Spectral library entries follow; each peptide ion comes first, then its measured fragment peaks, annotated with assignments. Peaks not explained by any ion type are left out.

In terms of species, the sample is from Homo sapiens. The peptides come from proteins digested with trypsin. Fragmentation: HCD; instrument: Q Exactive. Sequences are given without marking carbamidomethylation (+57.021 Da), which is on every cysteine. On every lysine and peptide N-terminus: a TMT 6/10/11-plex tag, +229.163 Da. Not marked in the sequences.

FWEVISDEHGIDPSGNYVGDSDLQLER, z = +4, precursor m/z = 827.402
101.072 22 imm Q
102.056 36 imm E
110.072 40 imm H
120.081 100 imm F
136.076 95 imm Y
159.092 22 imm W
175.120 36 y1
230.171 59 intact tag
272.126 14 int(VGD)
658.391 23 y5
674.362 15 b3-H2O
692.366 14 b3
715.351 19 b10²⁺
773.414 11 y6
791.428 18 b4
829.407 48 b12²⁺
886.517 18 b5-H2O
1006.991 22 b16²⁺
1032.499 80 y9
1106.583 15 b7
1131.566 18 y10
1235.617 15 b8
Est. probability: 0.99

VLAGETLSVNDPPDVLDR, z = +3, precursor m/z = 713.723
102.055 12 imm E
159.113 10 int(SV-CO)
175.119 27 y1
187.108 5 int(SV)
213.087 9 int(DP)
230.171 23 intact tag
301.244 5 a1
310.140 5 int(DPP)
312.157 6 int(PDV)
329.239 12 b1
357.694 5 y6²⁺
406.220 14 y7²⁺
442.324 16 b2
502.300 22 y4
513.361 19 b3
570.383 17 b4
617.327 10 y5
637.319 8 int(PPDVLD)
671.431 8 a5
699.426 46 b5
772.480 5 a6
782.463 20 b6-H2O
793.421 5 y7-H2O
794.410 6 y7-NH3
800.473 40 b6
811.432 100 y7
913.560 7 b7
982.581 20 b8-H2O
1000.593 8 b8
Est. probability: 0.99